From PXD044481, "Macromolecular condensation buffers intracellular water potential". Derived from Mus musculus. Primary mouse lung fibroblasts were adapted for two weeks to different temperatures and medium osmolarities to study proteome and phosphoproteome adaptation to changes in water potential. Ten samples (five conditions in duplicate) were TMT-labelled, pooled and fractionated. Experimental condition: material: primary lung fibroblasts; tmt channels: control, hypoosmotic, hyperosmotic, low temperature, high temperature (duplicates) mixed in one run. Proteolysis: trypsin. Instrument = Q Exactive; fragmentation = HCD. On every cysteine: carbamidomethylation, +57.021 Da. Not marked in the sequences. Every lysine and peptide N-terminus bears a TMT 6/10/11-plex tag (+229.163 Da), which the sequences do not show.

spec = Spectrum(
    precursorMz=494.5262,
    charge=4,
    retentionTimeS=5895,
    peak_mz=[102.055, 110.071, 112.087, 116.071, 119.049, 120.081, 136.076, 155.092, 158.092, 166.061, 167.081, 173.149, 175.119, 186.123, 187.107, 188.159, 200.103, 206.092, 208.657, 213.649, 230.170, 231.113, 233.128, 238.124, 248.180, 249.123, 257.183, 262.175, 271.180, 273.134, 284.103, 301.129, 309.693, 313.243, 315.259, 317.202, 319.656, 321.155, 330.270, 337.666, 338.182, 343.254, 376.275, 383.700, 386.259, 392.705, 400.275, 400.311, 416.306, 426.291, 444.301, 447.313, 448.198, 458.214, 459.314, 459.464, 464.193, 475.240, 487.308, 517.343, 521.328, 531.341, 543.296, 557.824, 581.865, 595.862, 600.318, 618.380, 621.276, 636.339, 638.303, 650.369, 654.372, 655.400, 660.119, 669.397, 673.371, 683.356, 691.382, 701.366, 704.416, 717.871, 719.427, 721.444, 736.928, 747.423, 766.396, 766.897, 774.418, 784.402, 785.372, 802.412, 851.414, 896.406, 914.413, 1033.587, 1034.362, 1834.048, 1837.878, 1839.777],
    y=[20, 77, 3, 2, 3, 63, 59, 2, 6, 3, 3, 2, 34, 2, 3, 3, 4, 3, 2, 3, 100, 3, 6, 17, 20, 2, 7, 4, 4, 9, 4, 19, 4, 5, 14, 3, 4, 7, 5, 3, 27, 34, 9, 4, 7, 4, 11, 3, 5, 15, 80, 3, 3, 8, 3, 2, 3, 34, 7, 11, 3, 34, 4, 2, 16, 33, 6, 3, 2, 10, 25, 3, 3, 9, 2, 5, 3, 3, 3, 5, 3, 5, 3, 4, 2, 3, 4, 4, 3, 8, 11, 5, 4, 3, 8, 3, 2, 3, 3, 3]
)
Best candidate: ITPYKEFYHYR (99%)
Molecular formula: C90[13C]8H141N19[15N]2O22 | Intensity explained: 77% | Order not shown by the fragments: none
Marked peaks: {"imm(E)": 102.06, "imm(H)": 110.07, "imm(R-NH3)": 112.09, "imm(F)": 120.08, "imm(Y)": 136.08, "y1-NH3": 158.09, "y1": 175.12, "whole tag": 230.17, "y3++": 238.12, "internal YH-CO": 273.13, "internal YH": 301.13, "a1": 315.26, "y4++": 319.66, "y2-NH3": 321.16, "y2": 338.18, "b1": 343.25, "y9++++": 383.70, "a2": 416.31, "b2-H2O": 426.29, "b2": 444.30, "internal FYH": 448.20, "y3-NH3": 458.21, "internal KE-CO": 459.31, "internal YHY": 464.19, "y3": 475.24, "internal KE": 487.31, "internal YK": 521.33, "b5++": 531.34, "b6++": 595.86, "internal PYK": 618.38, "y4-NH3": 621.28, "y7++": 636.34, "y4": 638.30, "internal YKE": 650.37, "b7++": 669.40, "b4": 704.42, "y8++": 717.87, "internal TPYK": 719.43, "internal PYKE": 747.42, "y9++": 766.40, "y9++ M+1": 766.90, "y5": 785.37, "y6-H2O": 896.41, "y6": 914.41}